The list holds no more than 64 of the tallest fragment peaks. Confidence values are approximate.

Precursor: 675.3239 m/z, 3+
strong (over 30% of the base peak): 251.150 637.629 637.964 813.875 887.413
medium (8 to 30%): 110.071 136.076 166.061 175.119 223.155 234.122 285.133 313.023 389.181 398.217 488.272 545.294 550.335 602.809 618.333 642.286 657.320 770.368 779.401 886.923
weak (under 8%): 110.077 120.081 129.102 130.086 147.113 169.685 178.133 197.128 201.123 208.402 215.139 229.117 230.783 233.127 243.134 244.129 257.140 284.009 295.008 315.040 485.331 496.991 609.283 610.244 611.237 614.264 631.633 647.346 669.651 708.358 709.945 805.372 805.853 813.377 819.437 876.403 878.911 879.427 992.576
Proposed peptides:
* IHFSGYDNDRPGN[Deamidated]LVYR (0.95)
Explained intensity: 67%
Cleavages seen: 9 of 16
From protein: Serine protease 23 (PRSS23, O95084)
Location: 277-293
Peaks accounted for: 110.07 -> imm H; 120.08 -> imm F; 136.08 -> imm Y; 175.12 -> y1; 201.12 -> internal N[Deamidated]L-28; 223.16 -> a2; 229.12 -> internal N[Deamidated]L; 234.12 -> b4-18^2+; 251.15 -> b2; 257.14 -> internal HF-28; 285.13 -> internal HF; 398.22 -> b3; 488.27 -> y8^2+; 550.34 -> y4; 602.81 -> y10^2+; 637.63 -> y16^3+; 637.96 -> y16^3+ 13C; 669.65 -> parent-17^3+; 770.37 -> y13^2+; 805.37 -> y14-17^2+; 813.88 -> y14^2+; 819.44 -> y7; 878.91 -> y15-17^2+; 887.41 -> y15^2+

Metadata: Organism of origin: Homo sapiens. The protease here was trypsin. Precursor fragmentation: HCD.